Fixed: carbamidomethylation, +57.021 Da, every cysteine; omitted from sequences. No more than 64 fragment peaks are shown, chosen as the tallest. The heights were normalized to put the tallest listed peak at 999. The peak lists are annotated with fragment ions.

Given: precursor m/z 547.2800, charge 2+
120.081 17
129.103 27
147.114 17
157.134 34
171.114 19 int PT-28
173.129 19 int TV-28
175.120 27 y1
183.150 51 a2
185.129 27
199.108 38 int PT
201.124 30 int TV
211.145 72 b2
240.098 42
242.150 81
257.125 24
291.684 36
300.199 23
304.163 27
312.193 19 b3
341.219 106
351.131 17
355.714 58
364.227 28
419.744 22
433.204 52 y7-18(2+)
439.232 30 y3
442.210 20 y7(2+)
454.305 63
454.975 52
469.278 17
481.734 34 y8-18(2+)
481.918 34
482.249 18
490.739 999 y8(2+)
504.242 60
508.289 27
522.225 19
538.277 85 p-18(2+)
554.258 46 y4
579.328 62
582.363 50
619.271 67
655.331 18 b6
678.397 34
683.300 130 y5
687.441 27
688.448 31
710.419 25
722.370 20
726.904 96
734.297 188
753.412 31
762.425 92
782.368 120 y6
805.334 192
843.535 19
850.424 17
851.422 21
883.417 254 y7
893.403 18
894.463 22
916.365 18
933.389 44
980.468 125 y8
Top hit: IPTVEDTYR (confidence 99%)
Modified residues: none
Formula: C48H76N12O17
Theoretical neutral mass: 1092.5451 Da
Precursor error: +0.3 ppm
Intensity explained: 53%
Protein match: GTP-binding protein Di-Ras2 (DIRAS2, Q96HU8)
Residues: 37-45
Protein's organism: Homo sapiens
Observed mass: 1092.545 Da
Residues the ladder does not order: T7-Y8

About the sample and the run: Biological source: Homo sapiens. The technique used to fragment the peptides was HCD.